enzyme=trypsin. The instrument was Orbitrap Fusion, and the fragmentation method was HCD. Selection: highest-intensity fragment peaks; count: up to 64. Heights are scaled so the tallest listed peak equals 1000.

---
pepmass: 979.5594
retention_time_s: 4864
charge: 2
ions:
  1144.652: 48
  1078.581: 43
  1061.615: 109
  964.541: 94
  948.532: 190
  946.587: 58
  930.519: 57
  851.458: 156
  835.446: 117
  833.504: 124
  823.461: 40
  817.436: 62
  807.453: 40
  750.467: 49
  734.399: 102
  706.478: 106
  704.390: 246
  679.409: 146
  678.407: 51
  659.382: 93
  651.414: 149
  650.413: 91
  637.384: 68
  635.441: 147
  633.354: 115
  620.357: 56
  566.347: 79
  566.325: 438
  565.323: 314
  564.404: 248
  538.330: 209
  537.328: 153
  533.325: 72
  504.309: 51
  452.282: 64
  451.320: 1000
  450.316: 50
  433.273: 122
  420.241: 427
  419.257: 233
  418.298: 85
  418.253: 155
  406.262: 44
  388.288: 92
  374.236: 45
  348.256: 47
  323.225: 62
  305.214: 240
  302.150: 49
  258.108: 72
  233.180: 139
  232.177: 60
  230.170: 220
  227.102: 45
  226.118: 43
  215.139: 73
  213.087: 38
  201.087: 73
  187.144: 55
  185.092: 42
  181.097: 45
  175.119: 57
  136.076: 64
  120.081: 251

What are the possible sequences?
[TMTpro]-DISNTLIM[Oxidation]LADK[TMTpro]
Conf.: 0.99

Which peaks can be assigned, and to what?
tag ion at 305.214 | b1 at 420.241 | y1 at 451.320 | b2 at 533.325 | y2 at 566.347 | b3 at 620.357 | y3 at 637.384 | y10-H2O++ at 704.390 | b4 at 734.399 | y4 at 750.467 | a5 at 807.453 | b5-H2O at 817.436 | y5-CH4SO at 833.504 | b5 at 835.446 | b6-H2O at 930.519 | y6-CH4SO at 946.587 | b6 at 948.532 | b7 at 1061.615 | b8-CH4SO at 1144.652

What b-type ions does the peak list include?
b1, b2, b3, b4, b5, b6 and b7.

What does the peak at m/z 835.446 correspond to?
m/z 835.446 is b5: the first 5 residues (DISNT), charge 1+.